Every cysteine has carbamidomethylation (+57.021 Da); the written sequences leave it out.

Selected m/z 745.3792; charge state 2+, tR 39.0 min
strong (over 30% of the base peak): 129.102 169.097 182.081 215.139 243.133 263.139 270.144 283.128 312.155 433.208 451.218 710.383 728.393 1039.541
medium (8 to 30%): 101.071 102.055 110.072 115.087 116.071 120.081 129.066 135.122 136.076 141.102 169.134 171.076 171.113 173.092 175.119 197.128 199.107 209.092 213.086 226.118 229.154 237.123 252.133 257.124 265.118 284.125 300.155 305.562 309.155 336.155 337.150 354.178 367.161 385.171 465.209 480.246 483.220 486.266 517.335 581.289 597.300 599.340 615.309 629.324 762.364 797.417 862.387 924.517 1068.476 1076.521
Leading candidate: IEGSNKVPVDPATY
Estimated confidence: 0.99
PTMs: none
Molecular formula: C66H104N16O23
Theoretical neutral mass: 1488.7460 Da
Error: -1.5 ppm
Share of listed intensity explained: 65%
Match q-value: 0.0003
Protein's organism: Mus musculus
Observed mass: 1488.744 Da
Peptide ends: one end was not made by the enzyme
Order not fixed by the main ion series: I1-E2, S4-K6, P8-V9, P11-A12
Assigned peaks: {"y1": 182.081, "y2": 283.128, "y4": 451.218, "y7": 762.364, "b2": 243.133, "b3": 300.155, "b6": 629.324, "b7": 728.393, "b9": 924.517, "b10": 1039.541, "y2-H2O": 265.118, "y3-H2O": 336.155, "y4-H2O": 433.208, "y9-H2O^2": 486.266, "y12-H2O^2": 615.309, "b5-H2O": 483.220, "b7-H2O": 710.383, "a2": 215.139, "int PA-CO": 141.102, "int PA": 169.097, "int VP-CO": 169.134, "int AT": 173.092, "int VP": 197.128, "int DP": 213.086, "int PAT-H2O": 252.133, "int PAT": 270.144, "int DPA": 284.125, "int PVD": 312.155, "int DPAT": 385.171, "int PVDPA": 480.246, "int PVDPAT": 581.289, "imm. E": 102.055, "imm. Y": 136.076}

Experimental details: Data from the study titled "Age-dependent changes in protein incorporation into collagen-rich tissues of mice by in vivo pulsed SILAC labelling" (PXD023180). Material from Mus musculus was analysed. Sample details: treatment: pulsed SILAC heavy lysine diet. Cleavage enzyme: trypsin. The spectra were recorded with HCD fragmentation.